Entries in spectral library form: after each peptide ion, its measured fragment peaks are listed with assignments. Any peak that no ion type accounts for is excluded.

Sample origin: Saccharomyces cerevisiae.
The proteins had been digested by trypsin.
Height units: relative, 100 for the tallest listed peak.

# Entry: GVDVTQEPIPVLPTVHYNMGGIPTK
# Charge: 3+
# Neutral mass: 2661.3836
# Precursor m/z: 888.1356
mass/charge;norm. int. (%);assignment
110.072;8;H immonium
129.103;34;a2+
136.077;12;Y immonium
147.114;10;y1+
157.098;18;b2+
169.134;24;internal PV-CO
173.130;21;internal VT-CO
183.150;27;internal PI-CO
187.109;25;internal VD-CO
197.129;35;internal PV
199.110;14;internal PT
201.124;12;internal VT
211.146;16;internal PI
215.105;8;internal VD
227.104;27;internal EP
230.115;27;internal TQ
258.110;11;internal QE
272.126;69;b3+
310.214;30;internal IPV
316.152;11;internal DVT
343.200;15;a4+
345.215;67;y3+
355.161;13;internal QEP
359.158;18;internal TQE
371.196;15;b4+
407.269;17;internal PIPV
472.242;17;b5+
520.355;9;internal PIPVL
582.296;8;b6-H2O+
707.864;36;y13++
729.349;13;b7+
764.408;16;y14++
764.909;19;y14++ 13C
817.425;9;y8+
862.470;100;y16++
967.540;19;y18++
980.491;13;y9+
1117.545;19;y10+
1414.723;76;y13+
1527.798;13;y14+
1723.928;22;y16+
Est. probability: 0.99

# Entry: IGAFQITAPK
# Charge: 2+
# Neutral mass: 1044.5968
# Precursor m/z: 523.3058
mass/charge;norm. int. (%);assignment
101.071;14;Q immonium
120.081;60;F immonium
129.103;31;y1-H2O+
130.087;8;y1-NH3+
143.118;17;a2+
147.113;20;y1+
171.114;77;b2+
197.129;10;internal IT-H2O
215.140;48;internal IT
226.155;10;y2-H2O+
242.151;31;b3+
244.167;57;y2+
276.135;22;internal FQ
315.204;24;y3+
347.175;5;internal AFQ
402.736;5;y7++
404.194;9;internal GAFQ
416.253;29;y4+
517.280;7;b5+
529.338;29;y5+
640.373;13;y6-NH3+
657.398;34;y6+
804.463;47;y7+
875.503;24;y8+
932.523;100;y9+
Est. probability: 0.99

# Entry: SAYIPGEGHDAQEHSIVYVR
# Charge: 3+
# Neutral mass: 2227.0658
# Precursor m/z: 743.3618
mass/charge;norm. int. (%);assignment
101.071;6;Q immonium
110.072;8;H immonium
131.082;4;a2+
136.076;70;Y immonium
159.077;5;b2+
175.119;10;y1+
322.141;48;b3+
397.208;3;internal IPGE
437.253;7;y3+
478.209;4;internal PGEGH
536.321;6;y4+
649.407;3;y5+
727.368;5;y12++
736.439;9;y6+
755.873;6;y13++
756.376;6;y13++ 13C
820.394;3;y14++
848.911;8;y15++
849.410;10;y15++ 13C
873.497;8;y7+
888.431;11;y16-H2O++
888.930;14;y16-NH3++
897.437;100;y16++
953.978;3;y17++
954.483;5;y17++ 13C
1002.537;5;y8+
1130.603;4;y9+
1201.645;9;y10+
1316.671;7;y11+
Est. probability: 0.99

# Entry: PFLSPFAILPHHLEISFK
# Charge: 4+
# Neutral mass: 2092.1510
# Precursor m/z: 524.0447
mass/charge;norm. int. (%);assignment
110.072;4;H immonium
120.081;100;F immonium
129.103;10;y1-H2O+
130.087;3;y1-NH3+
147.114;6;y1+
217.135;9;a2+
245.130;9;b2+
358.214;3;b3+
381.214;3;y3+
427.237;5;b4-H2O+
437.249;3;y7++
445.247;16;b4+
505.777;11;y8++
542.300;8;b5+
554.303;22;y9++
610.845;5;b11++
689.370;5;b6+
702.909;5;y12++
727.387;3;internal PHHLEI
736.427;5;y6+
760.404;7;b7+
873.489;15;b8+
1107.603;6;y9+
Est. probability: 0.99